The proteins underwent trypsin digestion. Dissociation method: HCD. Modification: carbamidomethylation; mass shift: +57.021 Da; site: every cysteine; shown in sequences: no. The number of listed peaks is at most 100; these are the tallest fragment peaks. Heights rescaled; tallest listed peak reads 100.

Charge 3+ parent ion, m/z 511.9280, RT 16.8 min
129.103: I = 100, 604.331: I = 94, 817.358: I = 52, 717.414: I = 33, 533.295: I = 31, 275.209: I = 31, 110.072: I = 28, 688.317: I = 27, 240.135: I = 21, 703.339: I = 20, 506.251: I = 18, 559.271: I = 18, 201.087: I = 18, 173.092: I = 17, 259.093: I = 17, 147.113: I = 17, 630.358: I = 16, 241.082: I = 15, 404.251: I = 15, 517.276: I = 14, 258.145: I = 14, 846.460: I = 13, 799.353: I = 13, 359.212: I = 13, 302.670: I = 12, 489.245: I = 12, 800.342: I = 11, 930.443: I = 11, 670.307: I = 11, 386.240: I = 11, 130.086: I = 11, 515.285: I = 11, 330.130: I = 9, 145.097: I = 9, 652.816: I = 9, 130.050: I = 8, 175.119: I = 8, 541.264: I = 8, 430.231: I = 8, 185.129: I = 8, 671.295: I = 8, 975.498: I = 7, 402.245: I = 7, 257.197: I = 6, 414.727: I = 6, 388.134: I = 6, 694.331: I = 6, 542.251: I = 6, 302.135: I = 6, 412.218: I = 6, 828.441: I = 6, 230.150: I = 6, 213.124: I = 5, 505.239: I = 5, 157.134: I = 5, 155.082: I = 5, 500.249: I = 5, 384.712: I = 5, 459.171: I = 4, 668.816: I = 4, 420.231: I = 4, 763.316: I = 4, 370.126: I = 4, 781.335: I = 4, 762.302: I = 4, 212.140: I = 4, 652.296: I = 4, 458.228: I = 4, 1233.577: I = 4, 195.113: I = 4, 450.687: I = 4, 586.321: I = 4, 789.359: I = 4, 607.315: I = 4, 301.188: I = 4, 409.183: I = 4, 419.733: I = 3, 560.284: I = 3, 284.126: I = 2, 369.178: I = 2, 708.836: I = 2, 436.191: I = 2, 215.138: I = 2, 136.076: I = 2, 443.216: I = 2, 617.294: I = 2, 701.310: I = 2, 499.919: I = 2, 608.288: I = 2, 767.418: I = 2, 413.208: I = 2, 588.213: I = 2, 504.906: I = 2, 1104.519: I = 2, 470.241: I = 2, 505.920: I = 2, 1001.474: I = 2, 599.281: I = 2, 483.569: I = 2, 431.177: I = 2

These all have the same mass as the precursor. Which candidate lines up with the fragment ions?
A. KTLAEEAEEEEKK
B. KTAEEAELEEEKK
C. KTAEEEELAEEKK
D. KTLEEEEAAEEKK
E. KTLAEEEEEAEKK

Answer: C
The number of matched b and y ions is 9 for A, 15 for B, 24 for C, 12 for D and 10 for E.

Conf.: very strong
Peak labels: 147.11 y1 | 275.21 y2 | 404.25 y3 | 533.30 y4 | 604.33 y5 | 302.67 y5^2 | 717.41 y6 | 359.21 y6^2 | 846.46 y7 | 975.50 y8 | 1233.58 y10 | 617.29 y10^2 | 652.82 y11^2 | 703.34 y12^2 | 230.15 b2 | 301.19 b3 | 430.23 b4 | 559.27 b5 | 688.32 b6 | 817.36 b7 | 409.18 b7^2 | 930.44 b8 | 1001.47 b9 | 694.33 b12^2 | 129.10 y1-H2O | 130.09 y1-NH3 | 257.20 y2-H2O | 386.24 y3-H2O | 515.29 y4-H2O | 258.15 y4-H2O^2 | 586.32 y5-H2O | 828.44 y7-H2O | 414.73 y7-H2O^2 | 608.29 y10-H2O^2 | 212.14 b2-H2O | 213.12 b2-NH3 | 412.22 b4-H2O | 413.21 b4-NH3 | 541.26 b5-H2O | 542.25 b5-NH3 | 670.31 b6-H2O | 671.30 b6-NH3 | 799.35 b7-H2O | 789.36 a7 | 505.92 parent-H2O^3 | 506.25 parent-NH3^3 | 145.10 internal-TA-CO | 155.08 internal-TA-H2O | 157.13 internal-LA-CO | 173.09 internal-TA | 185.13 internal-LA | 201.09 internal-AE | 241.08 internal-EE-H2O | 259.09 internal-EE | 284.13 internal-TAE-H2O | 302.14 internal-TAE | 330.13 internal-AEE | 370.13 internal-EEE-H2O | 388.13 internal-EEE | 431.18 internal-TAEE | 443.22 internal-EELA | 458.23 internal-AEEK | 459.17 internal-AEEE